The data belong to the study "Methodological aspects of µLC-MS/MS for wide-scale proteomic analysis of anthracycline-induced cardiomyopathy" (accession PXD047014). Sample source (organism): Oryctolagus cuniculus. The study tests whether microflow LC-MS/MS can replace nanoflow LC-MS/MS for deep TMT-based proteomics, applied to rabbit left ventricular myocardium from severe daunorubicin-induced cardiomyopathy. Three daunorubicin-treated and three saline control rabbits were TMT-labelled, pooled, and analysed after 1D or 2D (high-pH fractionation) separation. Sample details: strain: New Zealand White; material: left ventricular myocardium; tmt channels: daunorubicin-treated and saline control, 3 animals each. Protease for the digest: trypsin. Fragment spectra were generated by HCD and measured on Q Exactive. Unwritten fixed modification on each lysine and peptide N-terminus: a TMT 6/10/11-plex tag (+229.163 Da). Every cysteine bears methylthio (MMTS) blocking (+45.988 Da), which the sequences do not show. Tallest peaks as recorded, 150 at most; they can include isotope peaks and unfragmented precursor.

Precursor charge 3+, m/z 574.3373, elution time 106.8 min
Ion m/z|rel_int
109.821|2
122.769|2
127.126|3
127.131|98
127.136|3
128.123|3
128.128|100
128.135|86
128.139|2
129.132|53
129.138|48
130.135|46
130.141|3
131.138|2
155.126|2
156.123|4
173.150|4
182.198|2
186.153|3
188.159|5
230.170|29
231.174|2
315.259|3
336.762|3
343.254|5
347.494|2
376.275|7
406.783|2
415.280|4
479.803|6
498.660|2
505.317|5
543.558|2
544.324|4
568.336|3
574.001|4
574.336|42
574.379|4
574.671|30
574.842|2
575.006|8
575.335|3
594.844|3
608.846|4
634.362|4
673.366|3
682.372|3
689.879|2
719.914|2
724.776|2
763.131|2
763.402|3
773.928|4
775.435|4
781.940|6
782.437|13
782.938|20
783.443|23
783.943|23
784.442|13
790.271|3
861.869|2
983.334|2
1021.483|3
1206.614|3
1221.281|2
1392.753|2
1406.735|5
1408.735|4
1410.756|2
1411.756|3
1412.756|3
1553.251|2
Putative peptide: LKEEEEEK - confident, 99%
Modifications: only the fixed ones
Elemental formula: C67[13C]12H132N13[15N]3O25
Monoisotopic mass: 1719.9863 Da
Precursor mass error: +2.2 ppm
Backbone bonds with an ion: 7 of 7
Source protein: Calreticulin (CALR, P15253)
Location: 367-374
Organism: Oryctolagus cuniculus
Measured neutral mass: 1719.990 Da
What each peak is: 376.275: y1 +K | 505.317: y2 +E | 634.362: y3 +E | 763.402: y4 +E | 1021.483: y6 +EE | 689.879: y7(2+) +K | 343.254: b1 +L | 415.280: b3(2+) +KE | 479.803: b4(2+) +E | 544.324: b5(2+) +E | 608.846: b6(2+) +E | 673.366: b7(2+) +E | 315.259: a1 | 568.336: precursor-H2O(3+) | 574.336: precursor(3+) | 230.170: intact tag | 127.126: reporter | 127.131: reporter | 127.136: reporter | 128.123: reporter | 128.128: reporter | 128.135: reporter | 128.139: reporter | 129.132: reporter | 129.138: reporter | 130.135: reporter | 130.141: reporter | 131.138: reporter | 231.174: intact tag 13C | 574.671: precursor(3+) 13C | 575.006: precursor(3+) 13C2 | 575.335: precursor(3+) 13C3